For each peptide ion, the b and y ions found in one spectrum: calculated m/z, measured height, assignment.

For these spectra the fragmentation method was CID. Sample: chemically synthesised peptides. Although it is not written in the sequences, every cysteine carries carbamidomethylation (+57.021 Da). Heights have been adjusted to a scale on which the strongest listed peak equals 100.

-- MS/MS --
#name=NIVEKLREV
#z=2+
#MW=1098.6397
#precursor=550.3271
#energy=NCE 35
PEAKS
Peak: 228.134 / 29 = b2
Peak: 247.129 / 1 = y2
Peak: 322.708 / 6 = y5^2+
Peak: 327.203 / 23 = b3
Peak: 387.229 / 7 = y6^2+
Peak: 403.230 / 23 = y3
Peak: 427.266 / 16 = b7^2+
Peak: 436.764 / 100 = y7^2+
Peak: 456.245 / 11 = b4
Peak: 491.788 / 68 = b8^2+
Peak: 493.306 / 20 = y8^2+
Peak: 516.314 / 42 = y4
Peak: 584.340 / 2 = b5
Peak: 644.409 / 44 = y5
Peak: 697.424 / 7 = b6
Peak: 773.452 / 83 = y6
Peak: 853.525 / 6 = b7
Peak: 872.520 / 99 = y7

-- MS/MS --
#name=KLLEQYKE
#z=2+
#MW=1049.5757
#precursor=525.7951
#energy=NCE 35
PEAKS
Peak: 148.060 / 1 = y1
Peak: 242.186 / 10 = b2
Peak: 242.660 / 3 = b4^2+
Peak: 276.155 / 18 = y2
Peak: 284.142 / 2 = y4^2+
Peak: 355.270 / 17 = b3
Peak: 388.221 / 1 = b6^2+
Peak: 405.206 / 2 = y6^2+
Peak: 439.219 / 20 = y3
Peak: 452.269 / 18 = b7^2+
Peak: 461.748 / 35 = y7^2+
Peak: 484.313 / 30 = b4
Peak: 567.277 / 21 = y4
Peak: 612.372 / 20 = b5
Peak: 696.320 / 30 = y5
Peak: 775.435 / 100 = b6
Peak: 809.404 / 75 = y6
Peak: 903.530 / 55 = b7
Peak: 922.488 / 70 = y7

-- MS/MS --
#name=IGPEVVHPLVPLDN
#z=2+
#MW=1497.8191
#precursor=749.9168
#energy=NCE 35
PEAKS
Peak: 397.208 / 1 = b4
Peak: 458.225 / 57 = y4
Peak: 496.277 / 2 = b5
Peak: 521.308 / 1 = b10^2+
Peak: 557.293 / 4 = y5
Peak: 569.835 / 2 = b11^2+
Peak: 595.345 / 4 = b6
Peak: 626.377 / 7 = b12^2+
Peak: 664.864 / 15 = y12^2+
Peak: 670.377 / 1 = y6
Peak: 683.890 / 20 = b13^2+
Peak: 693.375 / 5 = y13^2+
Peak: 732.404 / 10 = b7
Peak: 767.430 / 6 = y7
Peak: 904.489 / 6 = y8
Peak: 942.541 / 5 = b9
Peak: 1003.557 / 5 = y9
Peak: 1041.609 / 100 = b10
Peak: 1102.625 / 3 = y10
Peak: 1251.746 / 2 = b12

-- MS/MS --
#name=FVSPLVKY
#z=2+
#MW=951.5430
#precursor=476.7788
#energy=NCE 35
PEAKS
Peak: 182.081 / 4 = y1
Peak: 247.144 / 33 = b2
Peak: 310.176 / 13 = y2
Peak: 334.176 / 14 = b3
Peak: 353.710 / 9 = y6^2+
Peak: 403.245 / 1 = y7^2+
Peak: 409.245 / 2 = y3
Peak: 522.329 / 1 = y4
Peak: 544.313 / 2 = b5
Peak: 619.381 / 21 = y5
Peak: 643.381 / 12 = b6
Peak: 706.413 / 100 = y6
Peak: 771.476 / 5 = b7
Peak: 805.482 / 2 = y7

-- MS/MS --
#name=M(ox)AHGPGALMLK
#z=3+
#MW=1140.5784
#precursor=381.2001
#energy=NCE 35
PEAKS
Peak: 147.113 / 9 = y1
Peak: 252.664 / 64 = y4^2+
Peak: 260.197 / 27 = y2
Peak: 288.183 / 45 = y5^2+
Peak: 319.639 / 36 = b7^2+
Peak: 365.220 / 36 = y7^2+
Peak: 391.237 / 100 = y3
Peak: 393.731 / 9 = y8^2+
Peak: 441.702 / 9 = b9^2+
Peak: 462.260 / 27 = y9^2+
Peak: 498.244 / 36 = b10^2+
Peak: 504.321 / 64 = y4
Peak: 567.234 / 9 = b6
Peak: 575.359 / 18 = y5
Peak: 632.380 / 18 = y6
Peak: 638.271 / 36 = b7

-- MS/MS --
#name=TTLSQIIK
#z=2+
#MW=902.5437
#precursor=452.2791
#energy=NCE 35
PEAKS
Peak: 147.113 / 8 = y1
Peak: 203.103 / 30 = b2
Peak: 260.197 / 7 = y2
Peak: 316.187 / 1 = b3
Peak: 351.231 / 8 = y6^2+
Peak: 373.281 / 5 = y3
Peak: 401.755 / 3 = y7^2+
Peak: 403.219 / 4 = b4
Peak: 501.340 / 7 = y4
Peak: 531.277 / 3 = b5
Peak: 588.372 / 35 = y5
Peak: 644.361 / 4 = b6
Peak: 701.456 / 100 = y6
Peak: 757.445 / 19 = b7
Peak: 802.503 / 3 = y7

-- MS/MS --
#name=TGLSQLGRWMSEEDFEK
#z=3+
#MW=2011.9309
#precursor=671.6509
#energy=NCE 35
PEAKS
Peak: 272.160 / 7 = b3
Peak: 276.155 / 1 = y2
Peak: 359.193 / 5 = b4
Peak: 398.672 / 3 = y6^2+
Peak: 407.233 / 4 = b8^2+
Peak: 423.224 / 6 = y3
Peak: 442.188 / 5 = y7^2+
Peak: 487.251 / 7 = b5
Peak: 500.272 / 31 = b9^2+
Peak: 507.708 / 4 = y8^2+
Peak: 538.251 / 6 = y4
Peak: 565.792 / 36 = b10^2+
Peak: 600.335 / 22 = b6
Peak: 609.308 / 14 = b11^2+
Peak: 657.357 / 6 = b7
Peak: 678.798 / 1 = y10^2+
Peak: 707.309 / 81 = y11^2+
Peak: 738.351 / 7 = b13^2+
Peak: 763.851 / 42 = y12^2+
Peak: 795.865 / 3 = b14^2+
Peak: 796.336 / 15 = y6
Peak: 813.458 / 9 = b8
Peak: 827.880 / 35 = y13^2+
Peak: 869.399 / 2 = b15^2+
Peak: 871.396 / 100 = y14^2+
Peak: 883.368 / 75 = y7
Peak: 927.938 / 23 = y15^2+
Peak: 933.920 / 11 = b16^2+
Peak: 956.449 / 3 = y16^2+
Peak: 999.537 / 6 = b9
Peak: 1014.408 / 12 = y8
Peak: 1130.578 / 3 = b10
Peak: 1200.488 / 3 = y9

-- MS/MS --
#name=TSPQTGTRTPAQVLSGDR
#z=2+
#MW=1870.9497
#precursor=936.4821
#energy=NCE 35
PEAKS
Peak: 434.199 / 5 = y4
Peak: 514.262 / 5 = b10^2+
Peak: 547.283 / 8 = y5
Peak: 600.328 / 8 = y11^2+
Peak: 646.352 / 10 = y6
Peak: 650.852 / 2 = y12^2+
Peak: 663.344 / 8 = b13^2+
Peak: 679.363 / 8 = y13^2+
Peak: 729.887 / 10 = y14^2+
Peak: 774.410 / 10 = y7
Peak: 793.916 / 8 = y15^2+
Peak: 829.416 / 25 = b8
Peak: 842.442 / 35 = y16^2+
Peak: 845.448 / 10 = y8
Peak: 849.426 / 2 = b17^2+
Peak: 885.958 / 18 = y17^2+
Peak: 942.500 / 32 = y9
Peak: 1043.548 / 35 = y10
Peak: 1098.554 / 8 = b11
Peak: 1226.612 / 12 = b12
Peak: 1325.681 / 25 = b13
Peak: 1438.765 / 15 = b14
Peak: 1525.797 / 5 = b15
Peak: 1697.845 / 100 = b17

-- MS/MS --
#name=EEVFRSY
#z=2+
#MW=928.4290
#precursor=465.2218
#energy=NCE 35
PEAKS
Peak: 182.081 / 24 = y1
Peak: 259.092 / 7 = b2
Peak: 269.113 / 25 = y2
Peak: 331.169 / 4 = b5^2+
Peak: 336.179 / 33 = y5^2+
Peak: 358.161 / 5 = b3
Peak: 374.685 / 1 = b6^2+
Peak: 400.701 / 2 = y6^2+
Peak: 425.214 / 100 = y3
Peak: 572.283 / 82 = y4
Peak: 661.330 / 2 = b5
Peak: 671.351 / 18 = y5
Peak: 748.362 / 5 = b6

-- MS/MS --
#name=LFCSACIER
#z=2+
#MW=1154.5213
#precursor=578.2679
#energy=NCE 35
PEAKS
Peak: 175.119 / 3 = y1
Peak: 261.160 / 22 = b2
Peak: 304.162 / 6 = y2
Peak: 417.246 / 8 = y3
Peak: 421.190 / 25 = b3
Peak: 448.192 / 77 = y7^2+
Peak: 508.222 / 4 = b4
Peak: 521.726 / 24 = y8^2+
Peak: 648.313 / 15 = y5
Peak: 735.345 / 51 = y6
Peak: 739.290 / 3 = b6
Peak: 852.374 / 5 = b7
Peak: 895.376 / 100 = y7
Peak: 981.417 / 5 = b8
Peak: 1042.444 / 1 = y8

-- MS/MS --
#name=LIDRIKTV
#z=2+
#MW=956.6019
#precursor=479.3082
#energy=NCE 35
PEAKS
Peak: 219.134 / 27 = y2
Peak: 227.175 / 9 = b2
Peak: 342.202 / 4 = b3
Peak: 347.229 / 4 = y3
Peak: 366.224 / 4 = y6^2+
Peak: 370.245 / 24 = b6^2+
Peak: 420.769 / 90 = b7^2+
Peak: 422.766 / 11 = y7^2+
Peak: 460.313 / 3 = y4
Peak: 498.303 / 4 = b4
Peak: 611.388 / 10 = b5
Peak: 616.414 / 9 = y5
Peak: 731.441 / 43 = y6
Peak: 739.482 / 100 = b6
Peak: 844.525 / 3 = y7

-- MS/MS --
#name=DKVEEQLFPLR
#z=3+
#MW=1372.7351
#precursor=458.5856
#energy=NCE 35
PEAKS
Peak: 175.119 / 2 = y1
Peak: 193.132 / 6 = y3^2+
Peak: 244.129 / 4 = b2
Peak: 266.666 / 17 = y4^2+
Peak: 288.203 / 3 = y2
Peak: 323.208 / 4 = y5^2+
Peak: 343.198 / 4 = b3
Peak: 365.174 / 21 = b6^2+
Peak: 385.256 / 100 = y3
Peak: 387.237 / 7 = y6^2+
Peak: 421.716 / 27 = b7^2+
Peak: 472.240 / 8 = b4
Peak: 495.251 / 79 = b8^2+
Peak: 516.280 / 28 = y8^2+
Peak: 532.324 / 62 = y4
Peak: 543.777 / 1 = b9^2+
Peak: 565.814 / 4 = y9^2+
Peak: 600.319 / 2 = b10^2+
Peak: 601.283 / 5 = b5
Peak: 645.408 / 16 = y5
Peak: 729.341 / 26 = b6
Peak: 842.425 / 29 = b7
Peak: 989.494 / 2 = b8

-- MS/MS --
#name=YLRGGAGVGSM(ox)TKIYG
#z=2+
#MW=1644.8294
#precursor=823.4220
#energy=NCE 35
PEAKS
Peak: 277.155 / 1 = b2
Peak: 352.187 / 1 = y3
Peak: 433.256 / 5 = b3
Peak: 480.282 / 2 = y4
Peak: 490.277 / 1 = b4
Peak: 547.299 / 2 = b5
Peak: 581.329 / 2 = y5
Peak: 583.785 / 1 = b12^2+
Peak: 618.336 / 5 = b6
Peak: 647.832 / 21 = b13^2+
Peak: 675.357 / 3 = b7
Peak: 685.348 / 3 = y14^2+
Peak: 704.374 / 100 = b14^2+
Peak: 728.365 / 4 = y6
Peak: 741.890 / 2 = y15^2+
Peak: 774.426 / 19 = b8
Peak: 785.906 / 39 = b15^2+
Peak: 815.397 / 3 = y7
Peak: 831.447 / 4 = b9
Peak: 872.418 / 4 = y8
Peak: 918.479 / 4 = b10
Peak: 1028.508 / 2 = y10
Peak: 1065.515 / 8 = b11
Peak: 1166.562 / 9 = b12
Peak: 1213.588 / 6 = y13
Peak: 1294.657 / 6 = b13